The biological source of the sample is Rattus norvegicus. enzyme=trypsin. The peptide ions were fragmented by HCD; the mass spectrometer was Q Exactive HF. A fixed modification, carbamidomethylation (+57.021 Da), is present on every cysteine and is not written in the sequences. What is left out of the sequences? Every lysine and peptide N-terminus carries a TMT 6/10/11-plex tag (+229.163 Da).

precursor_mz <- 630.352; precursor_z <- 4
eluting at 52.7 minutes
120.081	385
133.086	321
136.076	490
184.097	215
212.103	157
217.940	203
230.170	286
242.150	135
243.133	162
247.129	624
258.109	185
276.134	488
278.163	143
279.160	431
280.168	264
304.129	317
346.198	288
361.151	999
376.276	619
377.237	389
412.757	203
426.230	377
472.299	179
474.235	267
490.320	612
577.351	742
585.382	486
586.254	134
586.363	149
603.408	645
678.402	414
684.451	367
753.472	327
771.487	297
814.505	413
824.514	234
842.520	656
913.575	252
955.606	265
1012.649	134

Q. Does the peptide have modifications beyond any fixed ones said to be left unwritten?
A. None to report.

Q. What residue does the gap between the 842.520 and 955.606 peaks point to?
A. gap=113.086; residue=leucine or isoleucine (L/I); residue mass=113.084

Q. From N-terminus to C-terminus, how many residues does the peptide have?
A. Its length is 19 residues.

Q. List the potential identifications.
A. ELLVSALQELEANNSTSNK, 99%

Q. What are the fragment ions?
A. [(577.351, "y3"), (842.520, "b6"), (376.276, "y1"), (490.320, "y2"), (585.382, "b3"), (678.402, "y4"), (684.451, "b4"), (753.472, "b5-H2O"), (771.487, "b5"), (230.170, "tag ion"), (955.606, "b7"), (824.514, "b6-H2O"), (472.299, "b2")]

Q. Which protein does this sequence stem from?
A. Conserved oligomeric Golgi complex subunit 1 (Cog1, A0A8I6AFV4), residues 464 to 482; it is shared, with other genes numbering 1.

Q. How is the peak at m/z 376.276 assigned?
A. The peak at m/z 376.276 comes from y1, that is, the last residue (K), charge 1+.

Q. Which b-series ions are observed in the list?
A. b2, b3, b4, b5, b6 and b7.

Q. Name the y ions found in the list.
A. y1, y2, y3 and y4.